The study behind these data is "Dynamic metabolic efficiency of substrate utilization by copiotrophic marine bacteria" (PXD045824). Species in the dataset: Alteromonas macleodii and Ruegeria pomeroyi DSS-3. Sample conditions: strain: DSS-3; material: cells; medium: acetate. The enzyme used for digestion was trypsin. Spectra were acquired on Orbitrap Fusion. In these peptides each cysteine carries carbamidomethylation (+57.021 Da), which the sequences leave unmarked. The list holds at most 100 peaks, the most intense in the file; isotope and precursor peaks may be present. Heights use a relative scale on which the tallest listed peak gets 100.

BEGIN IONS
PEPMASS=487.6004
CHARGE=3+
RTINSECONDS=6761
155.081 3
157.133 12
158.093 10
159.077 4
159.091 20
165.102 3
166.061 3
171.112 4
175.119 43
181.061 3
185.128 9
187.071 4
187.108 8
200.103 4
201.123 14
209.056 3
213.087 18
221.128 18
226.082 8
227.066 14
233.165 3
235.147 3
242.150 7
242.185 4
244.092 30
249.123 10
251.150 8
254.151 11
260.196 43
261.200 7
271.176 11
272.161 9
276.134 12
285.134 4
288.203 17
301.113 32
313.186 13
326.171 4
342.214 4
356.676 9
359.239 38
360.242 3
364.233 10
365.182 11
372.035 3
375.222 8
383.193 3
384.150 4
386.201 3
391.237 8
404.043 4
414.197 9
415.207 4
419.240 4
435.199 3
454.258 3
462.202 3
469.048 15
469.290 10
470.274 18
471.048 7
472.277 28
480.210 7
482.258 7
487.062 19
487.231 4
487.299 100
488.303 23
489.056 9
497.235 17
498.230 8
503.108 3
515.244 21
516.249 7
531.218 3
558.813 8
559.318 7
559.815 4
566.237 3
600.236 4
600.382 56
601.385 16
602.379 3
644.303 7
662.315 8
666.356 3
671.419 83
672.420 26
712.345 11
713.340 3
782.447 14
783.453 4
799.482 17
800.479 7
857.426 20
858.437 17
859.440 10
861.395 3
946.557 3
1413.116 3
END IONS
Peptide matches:
#1 DQGLTFQALQALR | near certain
Modifications: none; Chemical formula: C64H105N19O20; Calculated monoisotopic mass: 1459.7783 Da; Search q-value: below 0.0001; Protein's organism: Ruegeria pomeroyi; Precursor neutral mass: 1459.779 Da; Order taken from the database: D1-Q2, L9-Q10
Assigned peaks:
175.119 y1
288.203 y2
359.239 y3
600.382 y5
671.419 y6
799.482 y7
946.557 y8
244.092 b2
301.113 b3
414.197 b4
515.244 b5
662.315 b6
158.093 y1-NH3
271.176 y2-NH3
342.214 y3-NH3
469.290 y4-H2O
470.274 y4-NH3
782.447 y7-NH3
226.082 b2-H2O
227.066 b2-NH3
497.235 b5-H2O
644.303 b6-H2O
386.201 a4
157.133 internal AL-CO
171.112 internal GL
185.128 internal AL
200.103 internal QA
221.128 internal TF-CO
242.150 internal LQ
249.123 internal TF
254.151 internal GLT-H2O
272.161 internal GLT
276.134 internal FQ
313.186 internal QAL
360.242 y3 iso1
516.249 b5 iso1
601.385 y5 iso1
672.420 y6 iso1
783.453 y7-NH3 iso1
800.479 y7 iso1